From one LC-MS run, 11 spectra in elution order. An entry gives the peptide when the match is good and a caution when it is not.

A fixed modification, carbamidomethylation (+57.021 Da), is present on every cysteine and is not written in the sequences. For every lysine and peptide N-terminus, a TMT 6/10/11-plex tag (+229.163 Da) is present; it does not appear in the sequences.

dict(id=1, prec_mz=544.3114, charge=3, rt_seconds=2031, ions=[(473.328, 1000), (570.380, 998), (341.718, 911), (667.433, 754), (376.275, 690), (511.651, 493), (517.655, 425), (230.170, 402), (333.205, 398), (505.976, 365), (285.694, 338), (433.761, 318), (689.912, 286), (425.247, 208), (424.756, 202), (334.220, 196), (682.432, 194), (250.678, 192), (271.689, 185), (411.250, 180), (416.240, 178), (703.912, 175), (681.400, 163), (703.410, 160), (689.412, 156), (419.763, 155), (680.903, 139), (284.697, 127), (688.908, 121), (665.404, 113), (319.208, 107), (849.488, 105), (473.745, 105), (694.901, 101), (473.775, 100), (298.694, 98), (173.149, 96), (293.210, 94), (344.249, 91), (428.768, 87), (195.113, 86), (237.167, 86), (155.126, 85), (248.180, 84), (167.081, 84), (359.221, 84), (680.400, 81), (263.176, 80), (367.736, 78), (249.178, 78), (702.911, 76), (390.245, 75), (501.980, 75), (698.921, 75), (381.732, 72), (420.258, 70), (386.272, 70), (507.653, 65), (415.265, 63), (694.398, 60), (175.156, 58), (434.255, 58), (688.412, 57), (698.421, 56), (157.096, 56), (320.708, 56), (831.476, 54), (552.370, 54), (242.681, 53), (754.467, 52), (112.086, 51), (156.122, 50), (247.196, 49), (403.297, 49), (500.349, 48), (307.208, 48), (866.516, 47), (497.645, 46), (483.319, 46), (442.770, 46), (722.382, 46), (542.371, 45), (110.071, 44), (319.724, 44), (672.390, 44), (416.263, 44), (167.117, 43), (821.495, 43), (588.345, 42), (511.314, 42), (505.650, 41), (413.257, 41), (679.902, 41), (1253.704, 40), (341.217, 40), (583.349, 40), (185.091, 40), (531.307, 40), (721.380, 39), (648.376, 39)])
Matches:
- RRAS(ph)PSPPPK (confidence 99%)
Explained peaks:
- y1, 376.275
- y2, 473.328
- y2++, 237.167
- y3, 570.380
- y3++, 285.694
- y4, 667.433
- y4++, 334.220
- y5, 754.467
- b1, 386.272
- b2, 542.371
- b2++, 271.689
- b3++, 307.208
- y3-H2O, 552.370
- b2-NH3++, 263.176
- b3-NH3++, 298.694
- b4-H3PO4, 682.432
- b4-H3PO4++, 341.718
- b5-H3PO4++, 390.245
- b6-H3PO4, 866.516
- b6-H3PO4++, 433.761
- b6-H2O++, 473.745
- precursor-H3PO4+++, 511.651
- internal-PS-CO, 157.096
- internal-PS-H2O, 167.081
- internal-PP-CO, 167.117
- internal-PS, 185.091
- internal-PP, 195.113
- imm. R-NH3, 112.086
- cleaved tag, 230.170

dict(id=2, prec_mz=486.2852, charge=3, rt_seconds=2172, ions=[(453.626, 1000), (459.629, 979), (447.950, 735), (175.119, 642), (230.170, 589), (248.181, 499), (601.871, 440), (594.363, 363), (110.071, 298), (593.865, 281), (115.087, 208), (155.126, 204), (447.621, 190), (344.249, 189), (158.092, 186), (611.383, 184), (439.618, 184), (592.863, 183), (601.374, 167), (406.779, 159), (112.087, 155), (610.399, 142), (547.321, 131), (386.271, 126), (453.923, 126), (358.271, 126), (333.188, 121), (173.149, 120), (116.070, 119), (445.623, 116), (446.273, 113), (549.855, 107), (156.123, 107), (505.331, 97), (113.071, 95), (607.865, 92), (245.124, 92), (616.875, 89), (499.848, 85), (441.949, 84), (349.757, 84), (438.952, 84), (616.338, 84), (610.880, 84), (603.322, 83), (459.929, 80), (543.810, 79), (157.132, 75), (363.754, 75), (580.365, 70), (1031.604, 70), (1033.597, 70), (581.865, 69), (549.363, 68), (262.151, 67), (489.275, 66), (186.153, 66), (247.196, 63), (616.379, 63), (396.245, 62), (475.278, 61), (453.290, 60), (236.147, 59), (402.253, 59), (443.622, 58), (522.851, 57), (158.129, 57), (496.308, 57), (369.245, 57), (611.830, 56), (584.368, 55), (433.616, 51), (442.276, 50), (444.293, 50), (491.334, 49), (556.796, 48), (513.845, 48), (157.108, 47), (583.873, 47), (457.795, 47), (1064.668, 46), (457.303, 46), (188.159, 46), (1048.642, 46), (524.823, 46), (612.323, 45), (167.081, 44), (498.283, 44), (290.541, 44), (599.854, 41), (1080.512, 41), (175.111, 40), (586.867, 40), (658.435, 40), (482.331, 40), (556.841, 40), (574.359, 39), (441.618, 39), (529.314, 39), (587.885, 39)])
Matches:
- RKS(ph)TLASR (confidence 99%)
Explained peaks:
- y1, 175.119
- y2, 262.151
- y3, 333.188
- y4, 446.273
- y5, 547.321
- b1, 386.271
- y1-H2O, 157.108
- y1-NH3, 158.092
- y2-NH3, 245.124
- y5-H2O, 529.314
- y6-H3PO4, 616.338
- b2-NH3++, 363.754
- b3-H3PO4++, 406.779
- b4-H3PO4++, 457.303
- b5-H3PO4++, 513.845
- b6-H3PO4++, 549.363
- precursor-H3PO4+++, 453.626
- imm. R-NH3, 112.087
- cleaved tag, 230.170

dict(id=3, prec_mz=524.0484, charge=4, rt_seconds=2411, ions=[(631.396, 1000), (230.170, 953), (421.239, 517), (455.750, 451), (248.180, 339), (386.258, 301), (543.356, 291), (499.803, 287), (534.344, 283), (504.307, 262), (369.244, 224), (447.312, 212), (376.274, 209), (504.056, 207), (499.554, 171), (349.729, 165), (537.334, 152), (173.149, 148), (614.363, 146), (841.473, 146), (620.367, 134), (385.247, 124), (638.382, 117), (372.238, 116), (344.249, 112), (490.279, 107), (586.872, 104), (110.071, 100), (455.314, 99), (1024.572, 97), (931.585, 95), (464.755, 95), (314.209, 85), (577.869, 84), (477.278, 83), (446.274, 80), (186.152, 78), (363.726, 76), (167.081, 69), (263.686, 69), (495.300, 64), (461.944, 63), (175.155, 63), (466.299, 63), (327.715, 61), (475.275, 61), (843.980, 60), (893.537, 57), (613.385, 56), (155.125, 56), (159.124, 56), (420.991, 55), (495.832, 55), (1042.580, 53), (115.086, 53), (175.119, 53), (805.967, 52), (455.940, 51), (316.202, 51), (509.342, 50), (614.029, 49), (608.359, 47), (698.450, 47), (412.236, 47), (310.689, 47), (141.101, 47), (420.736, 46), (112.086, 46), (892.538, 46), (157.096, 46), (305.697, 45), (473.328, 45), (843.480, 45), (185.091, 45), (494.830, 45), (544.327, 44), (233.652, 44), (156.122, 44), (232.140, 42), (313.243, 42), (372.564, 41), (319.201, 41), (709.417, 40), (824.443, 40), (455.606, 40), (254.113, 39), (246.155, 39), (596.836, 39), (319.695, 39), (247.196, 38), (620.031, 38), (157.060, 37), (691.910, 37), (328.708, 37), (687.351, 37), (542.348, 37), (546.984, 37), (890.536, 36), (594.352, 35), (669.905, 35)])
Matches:
- RPATADS(ph)PKPSAK (confidence 99%)
Explained peaks:
- y1, 376.274
- y2, 447.312
- y3, 534.344
- y4, 631.396
- y4++, 316.202
- y5++, 494.830
- y6++, 543.356
- b5++, 363.726
- b6, 841.473
- b6++, 421.239
- y4-H2O, 613.385
- y7-H3PO4++, 577.869
- b2-NH3, 466.299
- b2-NH3++, 233.652
- b3-NH3, 537.334
- b4-NH3, 638.382
- b4-H2O++, 319.201
- b4-NH3++, 319.695
- b5-NH3, 709.417
- b6-NH3, 824.443
- b6-H2O++, 412.236
- b7-H3PO4++, 455.750
- precursor-H3PO4++++, 499.554
- internal-KPS, 542.348
- imm. R-NH3, 112.086
- cleaved tag, 230.170
- precursor-H3PO4++++ isotope, 499.803

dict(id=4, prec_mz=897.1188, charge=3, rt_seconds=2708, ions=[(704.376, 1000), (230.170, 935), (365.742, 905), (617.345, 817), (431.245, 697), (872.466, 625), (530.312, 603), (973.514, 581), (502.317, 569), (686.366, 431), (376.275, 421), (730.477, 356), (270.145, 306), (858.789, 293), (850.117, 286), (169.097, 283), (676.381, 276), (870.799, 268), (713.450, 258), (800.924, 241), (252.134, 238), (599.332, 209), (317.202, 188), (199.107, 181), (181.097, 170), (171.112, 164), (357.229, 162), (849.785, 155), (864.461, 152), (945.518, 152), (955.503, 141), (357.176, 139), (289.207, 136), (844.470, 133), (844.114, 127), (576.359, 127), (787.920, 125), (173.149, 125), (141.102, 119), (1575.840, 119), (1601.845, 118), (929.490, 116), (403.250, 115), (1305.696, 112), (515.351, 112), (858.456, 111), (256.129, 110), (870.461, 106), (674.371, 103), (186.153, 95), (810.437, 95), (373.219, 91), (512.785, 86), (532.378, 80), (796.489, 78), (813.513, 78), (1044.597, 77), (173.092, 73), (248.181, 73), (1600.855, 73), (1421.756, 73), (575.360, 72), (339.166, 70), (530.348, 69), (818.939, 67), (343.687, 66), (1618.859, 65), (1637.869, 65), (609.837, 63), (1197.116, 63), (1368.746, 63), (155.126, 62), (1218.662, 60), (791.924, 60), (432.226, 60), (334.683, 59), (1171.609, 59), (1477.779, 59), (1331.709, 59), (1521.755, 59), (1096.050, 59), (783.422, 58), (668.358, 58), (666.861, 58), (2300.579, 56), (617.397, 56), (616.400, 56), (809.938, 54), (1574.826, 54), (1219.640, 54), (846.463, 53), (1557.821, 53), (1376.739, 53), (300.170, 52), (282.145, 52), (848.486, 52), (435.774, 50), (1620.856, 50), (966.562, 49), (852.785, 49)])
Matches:
- SNVSSPATPTASSSSSTT(ph)PTRK (confidence 70%)
- SNVSSPATPTAS(ph)SSSSTTPTRK (confidence 5%)
- something unlisted (confidence 25%)
Explained peaks, assuming the first:
- y1, 376.275
- y2, 532.378
- y4, 730.477
- y4++, 365.742
- b1, 317.202
- b2, 431.245
- b3, 530.312
- b4, 617.345
- b5, 704.376
- b7, 872.466
- b8, 973.514
- b10, 1171.609
- y2-NH3, 515.351
- y3-NH3, 616.400
- y4-NH3, 713.450
- y4-NH3++, 357.229
- y5-H3PO4, 813.513
- y14-H3PO4, 1618.859
- y14-H3PO4++, 809.938
- b4-H2O, 599.332
- b5-H2O, 686.366
- b6-H2O, 783.422
- b8-H2O, 955.503
- a1, 289.207
- a2, 403.250
- a3, 502.317
- a5, 676.381
- a7, 844.470
- a8, 945.518
- precursor-H3PO4+++, 864.461
- internal-PA-CO, 141.102
- internal-PA, 169.097
- internal-TP-CO, 171.112
- internal-AT, 173.092
- internal-TP-H2O, 181.097
- internal-TP, 199.107
- internal-PAT-H2O, 252.134
- internal-SPA, 256.129
- internal-PAT, 270.145
- internal-SPAT, 357.176
- cleaved tag, 230.170
- y14-H3PO4++ isotope, 810.437

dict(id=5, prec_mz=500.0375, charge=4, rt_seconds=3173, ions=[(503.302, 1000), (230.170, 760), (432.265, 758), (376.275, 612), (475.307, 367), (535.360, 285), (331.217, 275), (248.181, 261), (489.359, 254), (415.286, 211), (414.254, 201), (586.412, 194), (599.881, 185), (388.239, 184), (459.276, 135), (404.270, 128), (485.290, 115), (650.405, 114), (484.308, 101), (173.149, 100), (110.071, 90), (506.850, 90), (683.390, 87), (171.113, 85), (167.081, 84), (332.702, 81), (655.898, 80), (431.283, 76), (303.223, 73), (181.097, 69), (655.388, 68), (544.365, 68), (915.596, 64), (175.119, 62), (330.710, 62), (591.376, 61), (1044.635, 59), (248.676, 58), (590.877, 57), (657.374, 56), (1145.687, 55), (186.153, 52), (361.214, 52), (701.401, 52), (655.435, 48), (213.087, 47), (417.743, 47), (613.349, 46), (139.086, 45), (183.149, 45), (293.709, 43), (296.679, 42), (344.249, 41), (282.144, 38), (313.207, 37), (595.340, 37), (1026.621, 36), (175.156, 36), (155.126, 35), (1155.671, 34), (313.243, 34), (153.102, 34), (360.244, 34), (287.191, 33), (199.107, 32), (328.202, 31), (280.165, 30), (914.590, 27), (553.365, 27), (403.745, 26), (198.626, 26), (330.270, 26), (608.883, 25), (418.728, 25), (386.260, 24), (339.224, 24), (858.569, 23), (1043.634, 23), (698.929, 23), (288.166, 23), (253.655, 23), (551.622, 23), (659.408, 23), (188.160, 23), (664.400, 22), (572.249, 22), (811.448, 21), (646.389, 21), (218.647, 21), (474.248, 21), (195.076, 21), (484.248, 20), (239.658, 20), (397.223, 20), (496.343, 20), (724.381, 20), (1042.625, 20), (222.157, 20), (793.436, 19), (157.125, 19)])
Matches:
- TTAPTEGKS(ph)PLK (confidence 99%)
Explained peaks:
- y1, 376.275
- y2, 489.359
- y3, 586.412
- y3++, 293.709
- b1, 331.217
- b2, 432.265
- b3, 503.302
- b5, 701.401
- y4-H3PO4, 655.435
- y5-H3PO4++, 506.850
- y6-H3PO4++, 535.360
- y7-H3PO4++, 599.881
- y8-H3PO4++, 650.405
- y9-H3PO4++, 698.929
- b2-H2O, 414.254
- b3-H2O, 485.290
- b5-H2O, 683.390
- b9-H3PO4++, 657.374
- a1, 303.223
- a2, 404.270
- a3, 475.307
- internal-PT-CO, 171.113
- internal-PT-H2O, 181.097
- internal-PT, 199.107
- internal-GK, 415.286
- cleaved tag, 230.170

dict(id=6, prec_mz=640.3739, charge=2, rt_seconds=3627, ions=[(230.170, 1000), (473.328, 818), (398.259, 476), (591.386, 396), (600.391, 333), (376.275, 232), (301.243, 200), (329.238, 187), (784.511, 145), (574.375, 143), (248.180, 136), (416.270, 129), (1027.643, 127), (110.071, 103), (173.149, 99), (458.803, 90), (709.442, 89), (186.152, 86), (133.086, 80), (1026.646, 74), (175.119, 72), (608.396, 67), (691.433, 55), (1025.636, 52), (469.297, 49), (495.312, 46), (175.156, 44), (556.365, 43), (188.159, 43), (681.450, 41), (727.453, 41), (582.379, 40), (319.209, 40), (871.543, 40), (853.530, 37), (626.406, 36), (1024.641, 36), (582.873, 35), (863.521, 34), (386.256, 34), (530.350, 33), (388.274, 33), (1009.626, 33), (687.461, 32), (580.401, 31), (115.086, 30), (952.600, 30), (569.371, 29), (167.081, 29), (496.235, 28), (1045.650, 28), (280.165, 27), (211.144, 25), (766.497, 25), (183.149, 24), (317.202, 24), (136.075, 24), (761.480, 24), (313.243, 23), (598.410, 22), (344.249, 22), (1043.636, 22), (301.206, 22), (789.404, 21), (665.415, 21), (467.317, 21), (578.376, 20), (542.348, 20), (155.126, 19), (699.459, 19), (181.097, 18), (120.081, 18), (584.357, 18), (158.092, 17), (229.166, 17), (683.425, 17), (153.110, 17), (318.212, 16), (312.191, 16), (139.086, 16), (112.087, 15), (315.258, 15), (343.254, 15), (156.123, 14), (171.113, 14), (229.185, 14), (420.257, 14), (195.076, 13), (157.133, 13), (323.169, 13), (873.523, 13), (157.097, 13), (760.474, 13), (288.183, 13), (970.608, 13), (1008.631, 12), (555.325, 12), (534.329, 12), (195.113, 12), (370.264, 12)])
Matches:
- VS(ph)PLTPK (confidence 99%)
Explained peaks:
- y1, 376.275
- y2, 473.328
- y3, 574.375
- y4, 687.461
- y5, 784.511
- b1, 329.238
- b2, 496.235
- y3-H2O, 556.365
- y5-H2O, 766.497
- y6-H3PO4, 853.530
- b2-H3PO4, 398.259
- b3-H3PO4, 495.312
- b4-H3PO4, 608.396
- b5-H3PO4, 709.442
- b5-H2O, 789.404
- a1, 301.243
- precursor-H3PO4++, 591.386
- internal-PL-CO, 183.149
- internal-PL, 211.144
- internal-PLT, 312.191
- cleaved tag, 230.170

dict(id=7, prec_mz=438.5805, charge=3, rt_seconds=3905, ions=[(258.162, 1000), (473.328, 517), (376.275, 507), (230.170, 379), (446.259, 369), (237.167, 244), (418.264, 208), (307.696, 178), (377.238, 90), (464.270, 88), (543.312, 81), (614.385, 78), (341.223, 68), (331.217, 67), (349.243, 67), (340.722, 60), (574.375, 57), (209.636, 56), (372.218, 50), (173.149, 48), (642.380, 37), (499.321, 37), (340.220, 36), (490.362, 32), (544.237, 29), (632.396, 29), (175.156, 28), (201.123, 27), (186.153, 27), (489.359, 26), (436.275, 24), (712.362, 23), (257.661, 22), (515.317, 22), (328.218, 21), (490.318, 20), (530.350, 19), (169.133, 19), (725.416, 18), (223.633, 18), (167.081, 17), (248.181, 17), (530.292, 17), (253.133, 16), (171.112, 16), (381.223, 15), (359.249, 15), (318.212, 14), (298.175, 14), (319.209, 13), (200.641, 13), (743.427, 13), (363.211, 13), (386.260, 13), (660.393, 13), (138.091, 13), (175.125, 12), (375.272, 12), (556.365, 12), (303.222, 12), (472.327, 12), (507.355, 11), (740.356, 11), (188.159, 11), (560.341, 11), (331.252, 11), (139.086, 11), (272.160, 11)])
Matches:
- FS(ph)PVTPK (confidence 99%)
Explained peaks:
- y1, 376.275
- y2, 473.328
- y2++, 237.167
- y3, 574.375
- b1, 377.238
- b2, 544.237
- b4, 740.356
- y1-NH3, 359.249
- y3-H2O, 556.365
- y4-H2O++, 328.218
- b2-H3PO4, 446.259
- b3-H3PO4, 543.312
- b4-H3PO4, 642.380
- b5-H3PO4, 743.427
- a1, 349.243
- a4, 712.362
- internal-VT, 201.123
- internal-PVT, 298.175
- cleaved tag, 230.170

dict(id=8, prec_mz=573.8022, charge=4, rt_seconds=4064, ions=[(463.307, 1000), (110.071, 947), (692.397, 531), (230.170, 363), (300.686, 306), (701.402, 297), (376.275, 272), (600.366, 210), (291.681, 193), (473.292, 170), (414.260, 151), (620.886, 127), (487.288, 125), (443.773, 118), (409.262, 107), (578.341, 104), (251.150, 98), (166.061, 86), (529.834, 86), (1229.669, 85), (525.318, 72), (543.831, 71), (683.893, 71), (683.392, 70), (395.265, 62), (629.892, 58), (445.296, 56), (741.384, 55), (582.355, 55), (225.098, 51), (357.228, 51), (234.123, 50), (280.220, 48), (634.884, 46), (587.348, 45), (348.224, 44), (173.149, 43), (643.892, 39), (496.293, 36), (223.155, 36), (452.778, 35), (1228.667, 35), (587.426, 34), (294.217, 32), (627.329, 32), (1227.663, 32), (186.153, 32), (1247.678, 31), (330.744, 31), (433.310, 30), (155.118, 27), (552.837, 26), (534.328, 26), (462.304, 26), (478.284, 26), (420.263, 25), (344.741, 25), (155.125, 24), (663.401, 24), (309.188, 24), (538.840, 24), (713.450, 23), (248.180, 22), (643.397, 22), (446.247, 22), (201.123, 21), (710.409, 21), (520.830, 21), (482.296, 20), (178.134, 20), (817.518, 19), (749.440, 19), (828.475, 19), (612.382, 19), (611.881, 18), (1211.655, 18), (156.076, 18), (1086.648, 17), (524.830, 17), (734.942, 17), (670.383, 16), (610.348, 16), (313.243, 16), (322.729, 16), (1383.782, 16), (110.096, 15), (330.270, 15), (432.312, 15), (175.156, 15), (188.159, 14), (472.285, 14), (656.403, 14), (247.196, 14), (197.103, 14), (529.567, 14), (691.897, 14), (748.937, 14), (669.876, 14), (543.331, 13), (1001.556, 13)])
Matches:
- KTES(ph)SLS(ph)LDIHSK (confidence 55%)
- KTESS(ph)LS(ph)LDIHSK (confidence 45%)
Explained peaks, assuming the first:
- y1, 376.275
- y2, 463.307
- y3, 600.366
- y3++, 300.686
- y4, 713.450
- y4++, 357.228
- y5, 828.475
- b1, 587.426
- b1++, 294.217
- b2++, 344.741
- b3, 817.518
- b3++, 409.262
- y2-H2O, 445.296
- y2-H2O++, 223.155
- y3-H2O, 582.355
- y3-H2O++, 291.681
- y4-H2O++, 348.224
- b4-H3PO4++, 443.773
- b5-H3PO4++, 487.288
- b6-H3PO4, 1086.648
- b6-H3PO4++, 543.831
- b7-H3PO4++, 627.329
- b9-H3PO4++, 741.384
- internal-HS-CO, 197.103
- internal-SL, 201.123
- internal-HS, 225.098
- internal-IH, 251.150
- imm. H, 110.071
- cleaved tag, 230.170

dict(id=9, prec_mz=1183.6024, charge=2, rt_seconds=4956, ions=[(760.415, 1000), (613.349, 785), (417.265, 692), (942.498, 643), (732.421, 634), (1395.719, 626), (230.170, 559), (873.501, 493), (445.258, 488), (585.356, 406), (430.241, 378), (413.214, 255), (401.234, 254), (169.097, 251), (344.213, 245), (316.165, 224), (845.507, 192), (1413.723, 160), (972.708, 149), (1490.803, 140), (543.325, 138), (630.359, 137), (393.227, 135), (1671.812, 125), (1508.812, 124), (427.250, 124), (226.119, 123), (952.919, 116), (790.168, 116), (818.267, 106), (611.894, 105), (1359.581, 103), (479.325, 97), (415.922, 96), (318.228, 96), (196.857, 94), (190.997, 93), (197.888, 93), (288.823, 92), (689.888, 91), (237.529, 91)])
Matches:
- GGTPAFLPSSLS(ph)PQSSLPASR (confidence 60%)
- GGTPAFLPSS(ph)LSPQSSLPASR (confidence 15%)
- GGTPAFLPS(ph)SLSPQSSLPASR (confidence 15%)
Explained peaks, assuming the first:
- y4, 430.241
- y5, 543.325
- y6, 630.359
- y9, 942.498
- b2, 344.213
- b3, 445.258
- b5, 613.349
- b6, 760.415
- b7, 873.501
- y3-NH3, 316.165
- y4-NH3, 413.214
- y14-H3PO4, 1395.719
- y15-H3PO4, 1508.812
- b3-H2O, 427.250
- a3, 417.265
- a5, 585.356
- a6, 732.421
- a7, 845.507
- internal-PA, 169.097
- internal-PQ, 226.119
- cleaved tag, 230.170

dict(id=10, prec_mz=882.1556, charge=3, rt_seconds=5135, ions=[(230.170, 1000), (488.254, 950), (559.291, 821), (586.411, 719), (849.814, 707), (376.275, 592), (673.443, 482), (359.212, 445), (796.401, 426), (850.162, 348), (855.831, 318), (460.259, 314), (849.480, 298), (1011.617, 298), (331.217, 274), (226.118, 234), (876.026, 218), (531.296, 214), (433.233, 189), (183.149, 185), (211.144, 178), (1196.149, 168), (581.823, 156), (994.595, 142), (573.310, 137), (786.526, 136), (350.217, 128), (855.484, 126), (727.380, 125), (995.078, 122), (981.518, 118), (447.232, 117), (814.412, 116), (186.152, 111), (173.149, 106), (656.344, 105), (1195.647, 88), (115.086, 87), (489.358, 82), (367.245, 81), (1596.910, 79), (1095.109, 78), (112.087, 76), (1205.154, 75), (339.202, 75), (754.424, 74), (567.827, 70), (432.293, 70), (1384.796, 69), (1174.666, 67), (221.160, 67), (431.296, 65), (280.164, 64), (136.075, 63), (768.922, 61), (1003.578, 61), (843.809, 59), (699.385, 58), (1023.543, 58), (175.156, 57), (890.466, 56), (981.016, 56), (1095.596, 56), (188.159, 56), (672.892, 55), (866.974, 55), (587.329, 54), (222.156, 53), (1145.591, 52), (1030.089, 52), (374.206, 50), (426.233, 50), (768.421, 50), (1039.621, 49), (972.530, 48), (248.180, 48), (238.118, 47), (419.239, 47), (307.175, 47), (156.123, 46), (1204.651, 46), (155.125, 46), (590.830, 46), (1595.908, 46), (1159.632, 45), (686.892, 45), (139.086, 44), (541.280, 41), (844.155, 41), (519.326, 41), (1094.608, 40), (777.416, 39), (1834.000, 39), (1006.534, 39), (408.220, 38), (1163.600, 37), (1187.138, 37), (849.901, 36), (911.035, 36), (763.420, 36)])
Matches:
- EEAPAS(ph)PLRPLYPQISPLK (confidence 99%)
Explained peaks:
- y1, 376.275
- y2, 489.358
- y3, 586.411
- y4, 673.443
- y5, 786.526
- b1, 359.212
- b2, 488.254
- b3, 559.291
- b4, 656.344
- b5, 727.380
- b3-H2O, 541.280
- b6-H3PO4, 796.401
- b8-H3PO4, 1006.534
- b9-H3PO4++, 581.823
- b11-H3PO4++, 686.892
- b12-H3PO4++, 768.421
- a1, 331.217
- a2, 460.259
- a3, 531.296
- a5, 699.385
- internal-PL-CO, 183.149
- internal-PL, 211.144
- internal-PQ, 226.118
- internal-PQI, 339.202
- internal-PLR, 367.245
- internal-PLY, 374.206
- internal-PQIS, 426.233
- imm. R-NH3, 112.087
- imm. Y, 136.075
- cleaved tag, 230.170
- b12-H3PO4++ isotope, 768.922

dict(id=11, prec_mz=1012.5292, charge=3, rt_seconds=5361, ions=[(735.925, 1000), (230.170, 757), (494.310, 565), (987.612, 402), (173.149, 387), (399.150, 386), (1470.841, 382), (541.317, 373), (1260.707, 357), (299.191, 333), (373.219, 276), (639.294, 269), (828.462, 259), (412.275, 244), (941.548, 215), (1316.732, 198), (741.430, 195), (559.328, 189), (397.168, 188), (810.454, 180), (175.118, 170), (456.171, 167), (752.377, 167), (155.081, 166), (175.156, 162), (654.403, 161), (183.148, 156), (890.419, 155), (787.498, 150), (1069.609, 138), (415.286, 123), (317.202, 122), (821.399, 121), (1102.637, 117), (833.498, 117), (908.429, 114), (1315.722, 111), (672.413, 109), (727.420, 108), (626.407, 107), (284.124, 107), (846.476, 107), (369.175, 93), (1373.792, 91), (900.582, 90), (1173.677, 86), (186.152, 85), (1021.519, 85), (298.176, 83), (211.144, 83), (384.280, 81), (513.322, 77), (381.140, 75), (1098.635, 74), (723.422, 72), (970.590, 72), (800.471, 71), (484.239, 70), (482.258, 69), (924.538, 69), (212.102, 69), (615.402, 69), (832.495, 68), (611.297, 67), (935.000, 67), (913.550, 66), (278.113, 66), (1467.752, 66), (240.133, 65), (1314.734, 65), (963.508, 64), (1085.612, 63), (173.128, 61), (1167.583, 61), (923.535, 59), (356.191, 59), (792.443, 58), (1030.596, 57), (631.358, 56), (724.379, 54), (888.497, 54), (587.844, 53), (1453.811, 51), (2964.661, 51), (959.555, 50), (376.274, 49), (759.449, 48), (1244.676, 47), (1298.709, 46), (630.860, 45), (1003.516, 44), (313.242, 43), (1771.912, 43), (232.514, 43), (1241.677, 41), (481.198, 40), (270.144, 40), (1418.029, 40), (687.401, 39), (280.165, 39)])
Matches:
- S(ph)LELSSLAGPGEDPLSADSLGKPTR (confidence 99%)
Explained peaks:
- y1, 175.118
- y3, 373.219
- y5, 787.498
- y6, 900.582
- y7, 987.612
- y7++, 494.310
- y8, 1102.637
- y9, 1173.677
- y10, 1260.707
- y10++, 630.860
- y11, 1373.792
- y11++, 687.401
- y12, 1470.841
- y12++, 735.925
- y16++, 935.000
- y17++, 963.508
- b1, 397.168
- b3, 639.294
- b4, 752.377
- b9, 1167.583
- y3-NH3, 356.191
- y7-NH3, 970.590
- y8-NH3, 1085.612
- y12-NH3, 1453.811
- b2-H3PO4, 412.275
- b3-H3PO4, 541.317
- b4-H3PO4, 654.403
- b5-H3PO4, 741.430
- b5-H2O, 821.399
- b6-H3PO4, 828.462
- b6-H2O, 908.429
- b7-H3PO4, 941.548
- b7-H2O, 1021.519
- b9-H3PO4, 1069.609
- b13-H3PO4, 1467.752
- a1, 369.175
- a2, 482.258
- a3, 611.297
- a4, 724.379
- internal-GP, 155.081
- internal-PL-CO, 183.148
- internal-PL, 211.144
- internal-GPG, 212.102
- internal-PLS-H2O, 280.165
- internal-PGE, 284.124
- internal-PLS, 298.176
- internal-PGED, 399.150
- internal-GK, 415.286
- internal-PLSAD, 484.239
- internal-SLGK, 615.402
- cleaved tag, 230.170
- y10++ isotope, 631.358

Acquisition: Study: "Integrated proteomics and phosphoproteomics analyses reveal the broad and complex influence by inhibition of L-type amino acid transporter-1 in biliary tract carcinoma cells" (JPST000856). Source species: Homo sapiens. The sample: strain: HuCCT1; material: biliary tract cancer cells; extract: IMAC phosphopeptide enrichment. Digestion: trypsin. Spectra were acquired on Q Exactive.